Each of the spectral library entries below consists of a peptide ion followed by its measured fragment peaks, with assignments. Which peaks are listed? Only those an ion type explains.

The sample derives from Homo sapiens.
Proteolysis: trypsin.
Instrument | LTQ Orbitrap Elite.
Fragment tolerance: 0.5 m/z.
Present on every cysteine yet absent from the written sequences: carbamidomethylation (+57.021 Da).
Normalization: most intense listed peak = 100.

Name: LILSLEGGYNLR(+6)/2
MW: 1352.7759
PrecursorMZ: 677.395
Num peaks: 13
408.2 13 y3
409.2 19 b4-H2O
522.3 15 b5-H2O
564.6 57 y10 2+
571.3 13 y4
668.6 100 precursor-H2O 2+
685.4 62 y6
814.5 60 y7
815.5 27 y7 iso1
927.5 18 y8
1014.5 30 y9
1015.5 12 y9 iso1
1127.6 27 y10
Probability correct: 0.99

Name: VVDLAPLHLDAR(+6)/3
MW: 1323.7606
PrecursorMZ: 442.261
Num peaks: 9
171.1 7 a2
199.1 10 b2
252.1 3 y2
314.1 2 b3
449.8 4 y8 2+
498.2 2 b5
506.3 6 y9 2+
563.9 100 y10 2+
613.5 6 y11 2+
Probability correct: 0.99

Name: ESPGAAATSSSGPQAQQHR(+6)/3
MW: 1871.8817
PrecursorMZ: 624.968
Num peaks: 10
424.1 4 b5-H2O
495.1 4 b6-H2O
496.0 1 b6-H2O iso1
553.2 100 y17 3+
594.9 4 y11 2+
681.0 17 y13 2+
716.5 19 y14 2+
752.2 2 y15 2+
780.5 3 y16 2+
829.1 9 y17 2+
Probability correct: 0.99

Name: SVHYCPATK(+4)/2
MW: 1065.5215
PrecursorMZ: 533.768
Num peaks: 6
324.2 7 b3
440.8 64 y7 2+
524.9 100 precursor-H2O 2+
580.3 4 y5
743.4 16 y6
880.5 3 y7
Probability correct: 0.85

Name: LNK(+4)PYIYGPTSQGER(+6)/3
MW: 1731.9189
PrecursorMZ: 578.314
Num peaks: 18
367.2 28 y3
381.6 23 y7-H2O 2+
390.7 100 y7 2+
419.2 73 y8 2+
448.9 37 b7 2+
477.5 44 b8 2+
500.8 63 y9 2+
683.4 43 y6
687.5 82 y12 2+
733.4 48 b6
753.5 52 y13 2+
780.4 74 y7
810.7 26 y14 2+
819.4 23 y8-H2O
837.4 52 y8
879.4 21 b7-NH3
896.5 54 b7
953.5 39 b8
Probability correct: 0.99

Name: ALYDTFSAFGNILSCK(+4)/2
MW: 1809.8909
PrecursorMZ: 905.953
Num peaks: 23
398.2 41 y3
511.2 35 y4
693.3 23 b6-H2O
711.3 14 b6
738.4 24 y6
795.4 93 y7
796.4 20 y7 iso1
798.4 13 b7
813.8 29 y14 2+
851.5 31 b8-H2O
869.5 31 b8
870.5 16 b8 iso1
897.1 22 precursor-H2O 2+
942.5 100 y8
943.5 24 y8 iso1
998.5 43 b9-H2O
999.6 16 b9-H2O iso1
1013.5 37 y9
1016.5 38 b9
1100.6 74 y10
1247.7 36 y11
1413.7 48 b13
1414.7 14 b13 iso1
Probability correct: 0.99